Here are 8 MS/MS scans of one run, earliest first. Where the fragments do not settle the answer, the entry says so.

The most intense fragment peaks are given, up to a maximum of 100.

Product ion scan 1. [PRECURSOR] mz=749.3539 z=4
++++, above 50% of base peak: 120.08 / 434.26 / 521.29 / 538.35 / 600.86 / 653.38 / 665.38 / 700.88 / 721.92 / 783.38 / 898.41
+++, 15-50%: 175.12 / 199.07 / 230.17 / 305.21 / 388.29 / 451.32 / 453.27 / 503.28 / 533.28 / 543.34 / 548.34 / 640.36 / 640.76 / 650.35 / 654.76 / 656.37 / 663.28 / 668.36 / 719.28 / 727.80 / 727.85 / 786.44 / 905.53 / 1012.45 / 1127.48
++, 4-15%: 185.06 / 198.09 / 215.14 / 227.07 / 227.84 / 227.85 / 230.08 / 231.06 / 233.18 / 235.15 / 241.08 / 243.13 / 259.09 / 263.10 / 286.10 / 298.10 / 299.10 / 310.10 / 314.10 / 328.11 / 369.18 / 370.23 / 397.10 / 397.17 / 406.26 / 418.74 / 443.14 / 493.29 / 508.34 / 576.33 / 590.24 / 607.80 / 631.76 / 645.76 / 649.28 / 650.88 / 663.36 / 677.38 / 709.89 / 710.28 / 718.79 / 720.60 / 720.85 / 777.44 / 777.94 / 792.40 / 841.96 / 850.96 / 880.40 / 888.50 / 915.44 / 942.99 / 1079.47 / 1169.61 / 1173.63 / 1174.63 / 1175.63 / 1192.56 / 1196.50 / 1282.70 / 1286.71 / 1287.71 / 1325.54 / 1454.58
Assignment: [TMTpro]-Q[Deamidated]S[Phospho]FDDNDSEELEDK[TMTpro]DSK[TMTpro], 90%
Calculated monoisotopic mass: 2993.3848 Da
Bonds covered: 10 of 16
Protein match: Eukaryotic translation initiation factor 5B (EIF5B, O60841)
Protein positions: 106-122
Order taken from the database: S2-S8
Peaks accounted for:
mz,ion
120.08,F immonium
305.21,intact tag
406.26,a1+
434.26,b1+
451.32,y1+
503.28,b2-H3PO4+
538.35,y2+
543.34,y4++
600.86,y5++
650.35,b3-H3PO4+
653.38,y3+
656.37,y6-H2O++
663.36,int(DK[TMTpro]D)
665.38,y6++
677.38,int(EDK[TMTpro])
721.92,y7++
777.44,y8-H2O++
777.94,y8-H2O++ iso1
786.44,y8++
792.40,int(EDK[TMTpro]D)
841.96,y9-H2O++
850.96,y9++
880.40,b5-H3PO4+
942.99,y11-H2O++
1196.50,b8-H3PO4+
1325.54,b9-H3PO4+
1454.58,b10-H3PO4+

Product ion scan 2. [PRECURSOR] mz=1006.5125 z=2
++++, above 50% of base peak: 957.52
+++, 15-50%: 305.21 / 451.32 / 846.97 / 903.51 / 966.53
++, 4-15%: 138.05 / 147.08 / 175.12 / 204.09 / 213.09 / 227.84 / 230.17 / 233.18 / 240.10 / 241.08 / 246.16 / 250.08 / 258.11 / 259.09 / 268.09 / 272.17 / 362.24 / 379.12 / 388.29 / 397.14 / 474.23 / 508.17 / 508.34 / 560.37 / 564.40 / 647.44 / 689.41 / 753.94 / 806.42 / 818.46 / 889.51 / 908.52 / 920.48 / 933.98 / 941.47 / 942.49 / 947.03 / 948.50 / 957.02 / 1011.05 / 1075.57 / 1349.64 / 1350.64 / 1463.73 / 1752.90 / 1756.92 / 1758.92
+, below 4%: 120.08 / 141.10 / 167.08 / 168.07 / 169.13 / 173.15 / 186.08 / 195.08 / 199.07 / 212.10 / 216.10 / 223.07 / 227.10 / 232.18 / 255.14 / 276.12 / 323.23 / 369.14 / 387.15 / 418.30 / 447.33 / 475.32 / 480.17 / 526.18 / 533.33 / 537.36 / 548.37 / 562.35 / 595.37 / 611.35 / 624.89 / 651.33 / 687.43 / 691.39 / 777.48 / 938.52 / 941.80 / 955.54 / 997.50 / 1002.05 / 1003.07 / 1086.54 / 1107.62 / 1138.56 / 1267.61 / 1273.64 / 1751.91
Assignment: [TMTpro]-GLSEDTTEET[Phospho]LK[TMTpro] with an M+1 precursor, 80%; or [TMTpro]-GLSEDTT[Phospho]EETLK[TMTpro] with an M+1 precursor, 5%
These differ only in where the modification sits.
Protein match: Nucleolin (NCL, P19338)
Protein positions: 578-589
Peaks accounted for (first sequence):
mz,ion
305.21,intact tag
362.24,b1+
447.33,a2+
451.32,y1+
475.32,b2+
562.35,b3+
564.40,y2+
647.44,y3-H3PO4+
691.39,b4+
806.42,b5+
957.02,parent-H3PO4++
957.52,parent-H3PO4++ iso1
997.50,parent-NH3++
1086.54,y6-H2O+
1107.62,y7-H3PO4+
1349.64,b10-H3PO4+
1350.64,b10-H3PO4+ iso1

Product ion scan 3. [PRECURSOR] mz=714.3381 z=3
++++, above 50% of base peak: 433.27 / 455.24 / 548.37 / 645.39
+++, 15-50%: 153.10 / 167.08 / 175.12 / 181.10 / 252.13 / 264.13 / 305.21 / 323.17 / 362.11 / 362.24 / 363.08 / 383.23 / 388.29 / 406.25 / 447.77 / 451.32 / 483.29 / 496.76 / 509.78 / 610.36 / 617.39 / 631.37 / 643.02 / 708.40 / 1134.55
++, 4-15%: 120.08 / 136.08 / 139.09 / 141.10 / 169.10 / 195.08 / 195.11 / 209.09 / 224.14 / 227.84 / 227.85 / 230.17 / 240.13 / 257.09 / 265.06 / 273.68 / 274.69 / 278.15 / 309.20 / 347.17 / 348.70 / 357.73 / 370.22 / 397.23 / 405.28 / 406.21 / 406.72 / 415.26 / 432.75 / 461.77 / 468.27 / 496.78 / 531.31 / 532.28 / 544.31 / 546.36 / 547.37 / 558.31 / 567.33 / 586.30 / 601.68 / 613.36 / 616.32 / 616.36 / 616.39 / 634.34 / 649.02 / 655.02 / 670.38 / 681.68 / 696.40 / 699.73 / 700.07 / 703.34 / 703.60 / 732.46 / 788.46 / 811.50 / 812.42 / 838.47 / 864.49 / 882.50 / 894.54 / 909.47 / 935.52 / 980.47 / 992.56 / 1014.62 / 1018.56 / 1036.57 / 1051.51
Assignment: [TMTpro]-GAPTT[Phospho]PAAT[Phospho]PPS[Phospho]PK[TMTpro], 98%
Calculated monoisotopic mass: 2139.9905 Da
Bonds covered: 9 of 13
Protein match: Nascent polypeptide-associated complex subunit alpha, muscle-specific form (NACA, E9PAV3)
Order taken from the database: P3-T4, T5-A7, P11-S12
Peaks accounted for:
mz,ion
141.10,int(AP-CO)
169.10,int(AP)
195.11,int(PP)
240.13,int(PAA)
265.06,int(PS[Phospho])
274.69,y2++
305.21,intact tag
309.20,y3-H3PO4++
357.73,y4-H3PO4++
362.11,int(PPS[Phospho])
362.24,b1+
405.28,a2+
406.25,y5-H3PO4++
406.72,y4++
415.26,b2-H2O+
433.27,b2+
451.32,y1+
455.24,y5++
496.76,y6-H3PO4++
532.28,y7-H3PO4++
548.37,y2+
613.36,b4-H2O+
616.32,y9-H3PO4++
617.39,y3-H3PO4+
631.37,b4+
681.68,parent-H3PO4+++
811.50,y5-H3PO4+
812.42,y4+
882.50,b7-H3PO4+
909.47,y5+
980.47,b7+
1051.51,b8+
1134.55,b9-H3PO4+

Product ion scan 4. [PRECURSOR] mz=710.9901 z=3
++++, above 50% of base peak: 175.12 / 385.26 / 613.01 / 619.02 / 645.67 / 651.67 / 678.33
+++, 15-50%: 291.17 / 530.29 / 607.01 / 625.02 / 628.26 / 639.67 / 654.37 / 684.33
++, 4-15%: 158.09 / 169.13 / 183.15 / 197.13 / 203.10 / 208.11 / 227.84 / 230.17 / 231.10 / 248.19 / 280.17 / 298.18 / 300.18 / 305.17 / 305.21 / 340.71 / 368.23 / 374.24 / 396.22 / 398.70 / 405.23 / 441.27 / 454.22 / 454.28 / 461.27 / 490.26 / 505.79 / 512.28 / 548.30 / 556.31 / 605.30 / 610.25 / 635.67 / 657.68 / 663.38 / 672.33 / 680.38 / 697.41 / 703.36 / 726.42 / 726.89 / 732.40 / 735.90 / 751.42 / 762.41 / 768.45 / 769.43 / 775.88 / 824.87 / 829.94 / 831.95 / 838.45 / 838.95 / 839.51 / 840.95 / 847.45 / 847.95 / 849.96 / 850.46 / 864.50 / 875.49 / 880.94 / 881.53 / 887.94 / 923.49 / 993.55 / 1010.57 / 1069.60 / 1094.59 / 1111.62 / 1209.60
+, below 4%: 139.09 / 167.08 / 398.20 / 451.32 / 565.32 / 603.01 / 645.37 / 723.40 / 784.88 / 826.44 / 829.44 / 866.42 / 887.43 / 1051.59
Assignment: [TMTpro]-S[Phospho]SS[Phospho]PVTELASRS[Phospho]PIR, 80%; or [TMTpro]-SS[Phospho]S[Phospho]PVTELASRS[Phospho]PIR, 20%
These differ only in where the modification sits.
Protein match: Serine/arginine repetitive matrix protein 2 (SRRM2, Q9UQ35)
Protein positions: 1101-1115
Peaks accounted for (first sequence):
mz,ion
158.09,y1-NH3+
175.12,y1+
280.17,int(PVT-H2O)
298.18,int(PVT)
305.21,intact tag
368.23,y3-NH3+
385.26,y3+
398.20,y6++
441.27,y8-H3PO4++
454.28,y4-H3PO4+
461.27,b2-H3PO4+
490.26,y8++
505.79,y9-H3PO4++
556.31,y10-H3PO4++
605.30,y10++
628.26,b3-H3PO4+
654.37,y12-H3PO4++
678.33,parent-H3PO4+++
697.41,y6-H3PO4+
703.36,y12++
768.45,y7-H3PO4+
824.87,b12-H3PO4++
866.42,y7+
881.53,y8-H3PO4+
1010.57,y9-H3PO4+
1111.62,y10-H3PO4+
1209.60,y10+

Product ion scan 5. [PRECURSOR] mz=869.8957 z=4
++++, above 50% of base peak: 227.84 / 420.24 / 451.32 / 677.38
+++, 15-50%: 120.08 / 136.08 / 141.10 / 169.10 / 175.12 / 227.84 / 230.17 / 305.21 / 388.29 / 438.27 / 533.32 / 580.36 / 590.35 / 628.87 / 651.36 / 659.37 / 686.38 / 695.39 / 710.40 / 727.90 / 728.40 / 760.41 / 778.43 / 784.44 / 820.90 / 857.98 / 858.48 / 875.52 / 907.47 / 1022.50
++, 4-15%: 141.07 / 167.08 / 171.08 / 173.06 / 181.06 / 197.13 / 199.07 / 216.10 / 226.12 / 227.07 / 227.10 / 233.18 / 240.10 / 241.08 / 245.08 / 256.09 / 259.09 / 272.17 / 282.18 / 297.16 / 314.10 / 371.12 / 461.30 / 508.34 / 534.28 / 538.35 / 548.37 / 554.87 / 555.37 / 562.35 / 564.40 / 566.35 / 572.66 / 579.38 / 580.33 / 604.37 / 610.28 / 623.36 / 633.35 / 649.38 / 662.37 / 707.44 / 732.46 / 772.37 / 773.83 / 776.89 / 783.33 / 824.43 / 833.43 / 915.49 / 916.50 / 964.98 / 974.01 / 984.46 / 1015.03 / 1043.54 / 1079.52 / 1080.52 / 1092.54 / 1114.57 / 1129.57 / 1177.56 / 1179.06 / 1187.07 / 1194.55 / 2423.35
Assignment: [TMTpro]-DLGSTEDGDGT[Phospho]DDFLT[Phospho]DK[TMTpro]EDEK[TMTpro] with an M+2 precursor, 99%
Calculated monoisotopic mass: 3473.5470 Da
Bonds covered: 17 of 21
Protein match: Surfeit locus protein 2 (SURF2, Q15527)
Protein positions: 180-201
Order taken from the database: G10-F14
Peaks accounted for:
mz,ion
120.08,F immonium
173.06,int(DG)
227.07,int(ED-H2O)
245.08,int(ED)
305.21,intact tag
420.24,b1+
451.32,y1+
533.32,b2+
562.35,a3+
580.36,y2+
590.35,b3+
628.87,y5++
649.38,a4+
659.37,b4-H2O+
677.38,b4+
686.38,y6++
695.39,y3+
727.90,y7-H3PO4++
728.40,y7-H3PO4++ iso1
760.41,b5-H2O+
776.89,y7++
778.43,b5+
784.44,y8-H3PO4++
824.43,y4+
833.43,y8++
857.98,y9-H3PO4++
858.48,y9-H3PO4++ iso1
907.47,b6+
915.49,y10-H3PO4++
1022.50,b7+
1079.52,b8+
1080.52,b8+ iso1
1194.55,b9+

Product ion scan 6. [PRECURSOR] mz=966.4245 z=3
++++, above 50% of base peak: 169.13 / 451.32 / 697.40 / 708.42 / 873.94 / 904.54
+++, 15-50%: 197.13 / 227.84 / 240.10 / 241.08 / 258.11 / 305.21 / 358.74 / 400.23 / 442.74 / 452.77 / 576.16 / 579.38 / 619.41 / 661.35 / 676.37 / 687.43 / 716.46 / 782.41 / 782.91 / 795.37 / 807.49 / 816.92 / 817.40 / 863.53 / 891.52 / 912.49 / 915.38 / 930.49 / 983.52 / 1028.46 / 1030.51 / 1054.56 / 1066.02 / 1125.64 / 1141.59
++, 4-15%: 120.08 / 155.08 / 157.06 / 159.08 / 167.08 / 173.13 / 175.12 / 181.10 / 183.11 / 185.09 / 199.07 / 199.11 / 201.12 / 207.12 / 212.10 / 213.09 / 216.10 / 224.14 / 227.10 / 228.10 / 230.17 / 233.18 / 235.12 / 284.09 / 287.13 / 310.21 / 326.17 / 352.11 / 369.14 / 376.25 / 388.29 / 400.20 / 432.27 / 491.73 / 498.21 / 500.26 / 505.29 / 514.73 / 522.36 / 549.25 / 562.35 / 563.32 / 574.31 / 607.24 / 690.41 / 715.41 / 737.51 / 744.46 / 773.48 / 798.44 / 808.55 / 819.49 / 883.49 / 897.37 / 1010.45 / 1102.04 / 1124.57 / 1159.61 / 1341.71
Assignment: [TMTpro]-AES[Phospho]SSS[Phospho]ISSSASLSAANTPTVGVS[Phospho]R, 98%
Calculated monoisotopic mass: 2896.2466 Da
Bonds covered: 5 of 24
Protein match: F-BAR domain only protein 2 (FCHO2, Q0JRZ9)
Protein positions: 506-530
Order taken from the database: S3-T18, P19-V21, G22-S24
Peaks accounted for:
mz,ion
175.12,y1+
287.13,int(ANT)
305.21,intact tag
376.25,b1+
400.23,y4-H3PO4+
498.21,y4+
505.29,b2+
574.31,b3-H3PO4+
661.35,b4-H3PO4+
697.40,y7-H3PO4+
795.37,y7+
798.44,y8-H3PO4+
912.49,y9-H3PO4+
915.38,b6-H3PO4+
983.52,y10-H3PO4+
1028.46,b7-H3PO4+
1054.56,y11-H3PO4+
1141.59,y12-H3PO4+
1341.71,y14-H3PO4+

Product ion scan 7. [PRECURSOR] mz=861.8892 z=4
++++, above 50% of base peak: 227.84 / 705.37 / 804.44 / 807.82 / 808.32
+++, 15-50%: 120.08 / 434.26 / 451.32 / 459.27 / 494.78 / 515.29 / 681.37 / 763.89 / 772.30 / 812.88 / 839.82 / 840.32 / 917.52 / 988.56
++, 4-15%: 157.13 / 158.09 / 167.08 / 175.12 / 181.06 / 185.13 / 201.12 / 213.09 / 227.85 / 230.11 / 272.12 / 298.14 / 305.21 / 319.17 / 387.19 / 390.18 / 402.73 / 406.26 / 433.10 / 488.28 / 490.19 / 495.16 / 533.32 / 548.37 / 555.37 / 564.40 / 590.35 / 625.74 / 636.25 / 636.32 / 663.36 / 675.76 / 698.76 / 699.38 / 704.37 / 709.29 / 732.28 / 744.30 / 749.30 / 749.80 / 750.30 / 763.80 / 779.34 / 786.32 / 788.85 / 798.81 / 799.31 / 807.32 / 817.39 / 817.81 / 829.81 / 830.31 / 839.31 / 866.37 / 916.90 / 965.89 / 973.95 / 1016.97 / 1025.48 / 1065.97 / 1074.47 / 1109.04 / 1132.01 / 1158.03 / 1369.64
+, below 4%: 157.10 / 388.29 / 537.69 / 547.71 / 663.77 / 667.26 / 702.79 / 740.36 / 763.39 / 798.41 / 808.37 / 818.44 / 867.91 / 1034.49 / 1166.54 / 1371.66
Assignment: [TMTpro]-EVGDVIALSDITS[Phospho]S[Phospho]GAADRSQEPS[Phospho]PVGSR, 15%; or [TMTpro]-EVGDVIALSDITS[Phospho]SGAADRS[Phospho]QEPS[Phospho]PVGSR, 15%; or [TMTpro]-EVGDVIALSDITSS[Phospho]GAADRS[Phospho]QEPS[Phospho]PVGSR, 10%; or [TMTpro]-EVGDVIALSDIT[Phospho]S[Phospho]SGAADRSQEPS[Phospho]PVGSR, 10%
These differ only in where the modification sits.
Peaks accounted for (first sequence):
mz,ion
158.09,y1-NH3+
175.12,y1+
272.12,int(VGD)
305.21,intact tag
319.17,y3+
387.19,int(ALSD)
390.18,y7++
406.26,a1+
434.26,b1+
515.29,y5+
533.32,b2+
590.35,b3+
681.37,y7-H3PO4+
705.37,b4+
779.34,y7+
788.85,y15-NH3++
804.44,b5+
917.52,b6+
965.89,y18-H3PO4++
988.56,b7+

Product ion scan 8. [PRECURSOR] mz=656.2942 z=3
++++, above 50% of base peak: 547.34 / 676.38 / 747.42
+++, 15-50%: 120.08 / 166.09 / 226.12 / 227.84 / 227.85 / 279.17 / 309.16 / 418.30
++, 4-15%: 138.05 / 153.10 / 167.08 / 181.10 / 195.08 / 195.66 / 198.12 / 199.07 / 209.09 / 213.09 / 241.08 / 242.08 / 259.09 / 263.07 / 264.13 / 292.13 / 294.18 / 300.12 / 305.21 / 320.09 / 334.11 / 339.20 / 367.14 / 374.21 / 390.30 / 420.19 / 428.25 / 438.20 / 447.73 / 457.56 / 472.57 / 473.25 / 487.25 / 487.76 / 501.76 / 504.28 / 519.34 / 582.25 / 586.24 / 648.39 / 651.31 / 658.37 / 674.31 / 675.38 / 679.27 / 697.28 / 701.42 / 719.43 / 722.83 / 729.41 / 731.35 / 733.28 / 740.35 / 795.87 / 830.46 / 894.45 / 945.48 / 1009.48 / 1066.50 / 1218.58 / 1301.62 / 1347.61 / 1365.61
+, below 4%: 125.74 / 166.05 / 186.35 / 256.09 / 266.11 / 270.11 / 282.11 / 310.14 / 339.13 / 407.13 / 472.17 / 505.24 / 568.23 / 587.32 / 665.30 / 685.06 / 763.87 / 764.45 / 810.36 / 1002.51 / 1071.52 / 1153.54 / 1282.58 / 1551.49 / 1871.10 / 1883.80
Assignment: [TMTpro]-IEEAM[Oxidation]DGSET[Phospho]PQLF, 99%
Calculated monoisotopic mass: 1965.8603 Da
Bonds covered: 12 of 13
Protein match: Splicing factor 3B subunit 2 (SF3B2, Q13435)
Protein positions: 771-784
Cleavage: one end was not made by the enzyme
Order taken from the database: P11-Q12
Peaks accounted for:
mz,ion
120.08,F immonium
166.09,y1+
198.12,int(PQ-CO)
226.12,int(PQ)
241.08,int(EE-H2O)
259.09,int(EE)
263.07,int(M[Oxidation]D)
279.17,y2+
305.21,intact tag
320.09,int(M[Oxidation]DG)
334.11,int(AM[Oxidation]D)
339.20,int(PQL)
390.30,a1+
407.13,int(T[Phospho]PQ)
418.30,b1+
487.25,y4-NH3+
504.28,y4+
519.34,a2+
547.34,b2+
587.32,y5-H3PO4+
648.39,a3+
658.37,b3-H2O+
676.38,b3+
719.43,a4+
729.41,b4-H2O+
747.42,b4+
830.46,b5-CH4SO+
894.45,b5+
945.48,b6-CH4SO+
1002.51,b7-CH4SO+
1009.48,b6+
1066.50,b7+
1153.54,b8+
1218.58,b9-CH4SO+
1282.58,b9+
1365.61,b10-H3PO4+

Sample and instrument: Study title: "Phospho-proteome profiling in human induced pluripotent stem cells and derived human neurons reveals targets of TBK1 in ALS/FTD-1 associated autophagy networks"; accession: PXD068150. Sample species: Homo sapiens. For digestion, trypsin was used. Fragmentation technique: HCD.